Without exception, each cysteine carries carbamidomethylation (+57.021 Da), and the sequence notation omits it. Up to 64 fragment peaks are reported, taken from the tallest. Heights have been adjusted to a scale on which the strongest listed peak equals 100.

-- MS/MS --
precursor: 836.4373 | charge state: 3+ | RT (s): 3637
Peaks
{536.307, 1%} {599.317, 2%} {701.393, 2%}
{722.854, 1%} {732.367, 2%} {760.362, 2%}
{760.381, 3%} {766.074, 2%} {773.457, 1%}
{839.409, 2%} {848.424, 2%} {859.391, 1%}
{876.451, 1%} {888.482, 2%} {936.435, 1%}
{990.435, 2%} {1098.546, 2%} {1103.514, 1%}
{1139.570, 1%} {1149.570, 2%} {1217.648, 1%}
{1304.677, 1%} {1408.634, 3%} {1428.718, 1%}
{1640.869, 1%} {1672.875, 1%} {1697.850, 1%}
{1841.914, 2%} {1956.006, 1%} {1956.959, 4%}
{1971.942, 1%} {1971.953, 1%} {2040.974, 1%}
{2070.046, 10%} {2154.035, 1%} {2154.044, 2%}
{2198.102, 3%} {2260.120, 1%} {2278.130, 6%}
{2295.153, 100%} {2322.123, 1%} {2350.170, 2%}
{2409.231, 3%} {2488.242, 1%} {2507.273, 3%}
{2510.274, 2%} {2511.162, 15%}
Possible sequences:
1. VIPQLNFYLDTSLDDVERIEK | 90%
Monoisotopic mass: 2506.2955 Da | Matched intensity: 64% | Bond coverage: 8 of 20 | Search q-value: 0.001 | Source protein: Ribosome-binding factor A (rbfA, A0A3M7TGP9) | Species: Chryseobacterium nematophagum | Stretches of unproven order: V1-I2, N6-F7, Y8-T11, S12-D14, V16-K21
Identified fragments:
- y6, 773.457
- y7, 888.482
- y14 2+, 848.424
- y16, 1956.959
- y17, 2070.046
- y18, 2198.102
- y19, 2295.153
- b11, 1304.677
- y19-NH3, 2278.130
- y19-NH3 2+, 1139.570

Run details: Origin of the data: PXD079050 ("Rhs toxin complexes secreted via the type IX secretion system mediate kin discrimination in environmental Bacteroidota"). Sample source (organism): Chryseobacterium nematophagum. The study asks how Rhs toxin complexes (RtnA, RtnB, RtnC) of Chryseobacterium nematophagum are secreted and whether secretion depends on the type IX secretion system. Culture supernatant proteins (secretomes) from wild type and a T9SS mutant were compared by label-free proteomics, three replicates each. Recorded for this sample: material: culture supernatant (secreted proteins); time: overnight culture; extract: TCA precipitation. The proteins had been digested by trypsin. The experiment used timsTOF HT as its mass spectrometer.